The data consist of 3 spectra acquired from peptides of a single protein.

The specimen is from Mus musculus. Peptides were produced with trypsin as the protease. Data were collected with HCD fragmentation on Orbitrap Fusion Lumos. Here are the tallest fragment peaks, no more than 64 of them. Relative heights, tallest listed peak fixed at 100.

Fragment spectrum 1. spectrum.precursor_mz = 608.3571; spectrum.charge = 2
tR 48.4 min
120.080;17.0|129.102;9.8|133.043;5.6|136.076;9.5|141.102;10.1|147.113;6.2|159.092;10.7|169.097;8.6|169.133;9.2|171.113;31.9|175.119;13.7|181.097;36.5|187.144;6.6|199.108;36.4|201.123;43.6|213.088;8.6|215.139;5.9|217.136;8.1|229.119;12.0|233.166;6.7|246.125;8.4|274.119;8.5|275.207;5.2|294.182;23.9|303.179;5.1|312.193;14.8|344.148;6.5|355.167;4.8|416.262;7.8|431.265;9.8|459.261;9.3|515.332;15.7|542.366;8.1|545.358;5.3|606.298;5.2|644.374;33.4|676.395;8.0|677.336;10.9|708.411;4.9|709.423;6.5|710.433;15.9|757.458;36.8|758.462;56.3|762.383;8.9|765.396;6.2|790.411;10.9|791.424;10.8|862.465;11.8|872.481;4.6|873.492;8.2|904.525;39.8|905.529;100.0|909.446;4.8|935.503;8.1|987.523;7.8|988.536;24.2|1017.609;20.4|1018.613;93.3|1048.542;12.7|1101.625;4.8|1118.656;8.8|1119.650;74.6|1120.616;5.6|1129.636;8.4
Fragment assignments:
ion	m/z
y_1	175.119
y_2	303.179
y_3	416.262
y_4	515.332
y_5	644.374
y_6	757.458
y_7	904.525
y_8	1017.609
y_9	1118.656
b_2	199.108
b_3	312.193
b_4	459.261
y_9-NH3	1101.625
b_2-H2O	181.097
b_3-H2O	294.182
a_2	171.113
a_4	431.265
imm. F	120.080
Ranking:
1. PTLFLEVIQR (confidence 99%)

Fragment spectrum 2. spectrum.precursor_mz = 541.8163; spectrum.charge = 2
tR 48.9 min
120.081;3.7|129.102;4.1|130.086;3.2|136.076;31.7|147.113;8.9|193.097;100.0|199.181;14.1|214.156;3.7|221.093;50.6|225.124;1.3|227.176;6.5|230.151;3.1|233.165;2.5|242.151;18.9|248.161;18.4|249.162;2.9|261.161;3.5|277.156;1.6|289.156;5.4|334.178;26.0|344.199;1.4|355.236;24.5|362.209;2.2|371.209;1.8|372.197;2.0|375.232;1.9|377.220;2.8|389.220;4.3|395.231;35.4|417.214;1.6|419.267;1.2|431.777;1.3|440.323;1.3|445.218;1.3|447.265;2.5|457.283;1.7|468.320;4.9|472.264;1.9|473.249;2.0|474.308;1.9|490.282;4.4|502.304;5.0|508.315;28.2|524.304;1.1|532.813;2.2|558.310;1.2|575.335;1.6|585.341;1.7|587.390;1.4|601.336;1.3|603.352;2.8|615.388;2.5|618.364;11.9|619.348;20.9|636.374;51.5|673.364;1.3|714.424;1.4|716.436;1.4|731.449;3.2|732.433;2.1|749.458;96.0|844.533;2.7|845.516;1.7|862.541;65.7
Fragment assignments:
ion	m/z
y_1	147.113
y_2	248.161
y_3	395.231
y_4	508.315
y_5	636.374
y_6	749.458
y_6++	375.232
y_7	862.541
y_7++	431.777
b_2	221.093
b_3	334.178
b_4	447.265
y_1-H2O	129.102
y_1-NH3	130.086
y_2-H2O	230.151
y_3-H2O	377.220
y_5-H2O	618.364
y_5-NH3	619.348
y_6-H2O	731.449
y_6-NH3	732.433
y_7-H2O	844.533
y_7-NH3	845.516
a_2	193.097
a_4	419.267
precursor-H2O++	532.813
int. LL-CO	199.181
int. LQ-CO	214.156
int. LL	227.176
int. IF-CO	233.165
int. LQ	242.151
int. YL-CO	249.162
int. IF	261.161
int. YL	277.156
int. IFT-H2O	344.199
int. LLQ	355.236
int. IFT	362.209
int. QIF	389.220
int. LLQI	468.320
int. LQIF	502.304
imm. F	120.081
imm. Y	136.076
Ranking:
1. GYLLQIFTK (confidence 99%)

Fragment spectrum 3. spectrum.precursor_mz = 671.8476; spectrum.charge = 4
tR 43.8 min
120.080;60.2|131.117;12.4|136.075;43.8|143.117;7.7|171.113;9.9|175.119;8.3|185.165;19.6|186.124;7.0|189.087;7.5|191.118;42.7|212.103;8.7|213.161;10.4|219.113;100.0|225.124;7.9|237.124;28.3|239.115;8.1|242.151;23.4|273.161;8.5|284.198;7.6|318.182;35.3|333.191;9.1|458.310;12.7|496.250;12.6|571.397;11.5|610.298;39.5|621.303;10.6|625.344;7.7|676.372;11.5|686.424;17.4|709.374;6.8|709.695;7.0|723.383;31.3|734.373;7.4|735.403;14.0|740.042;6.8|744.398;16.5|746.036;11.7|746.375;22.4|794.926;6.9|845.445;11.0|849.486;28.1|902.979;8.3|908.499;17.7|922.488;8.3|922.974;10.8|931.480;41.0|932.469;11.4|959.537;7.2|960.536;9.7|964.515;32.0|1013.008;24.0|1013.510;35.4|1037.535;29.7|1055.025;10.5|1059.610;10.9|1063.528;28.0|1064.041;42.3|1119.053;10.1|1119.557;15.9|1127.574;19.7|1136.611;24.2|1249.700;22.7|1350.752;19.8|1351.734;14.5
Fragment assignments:
ion	m/z
y_1	175.119
y_3	333.191
y_4	496.250
y_5	610.298
y_6	723.383
y_7	908.499
y_8	1037.535
y_9	1136.611
y_10	1249.700
y_10++	625.344
y_11	1350.752
y_12++	744.398
y_13++	794.926
y_14++	845.445
y_15++	902.979
y_16++	931.480
y_17++	1013.008
y_18++	1063.528
y_19++	1127.574
b_2	219.113
b_3	318.182
y_9-NH3	1119.557
y_12-H2O++	735.403
y_16-NH3++	922.974
y_18-NH3++	1055.025
y_19-NH3++	1119.053
a_2	191.118
int. AV-CO	143.117
int. AV	171.113
int. VL-CO	185.165
int. VL	213.161
int. TH	239.115
int. LQ	242.151
int. AVL	284.198
imm. F	120.080
imm. Y	136.075
y_17++ M+1	1013.510
Ranking:
1. FAVLQTYGDTTHTLVEK(+57.02)INYTGR (confidence 90%)

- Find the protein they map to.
  4-hydroxyphenylpyruvate dioxygenase (Hpd, P49429).

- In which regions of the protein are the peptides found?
  FAVLQTYGDTTHTLVEKINYTGR (133-155), GYLLQIFTK (330-338), PTLFLEVIQR (344-353).

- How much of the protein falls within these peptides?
  Sequence coverage is 11% (42 of 393 residues).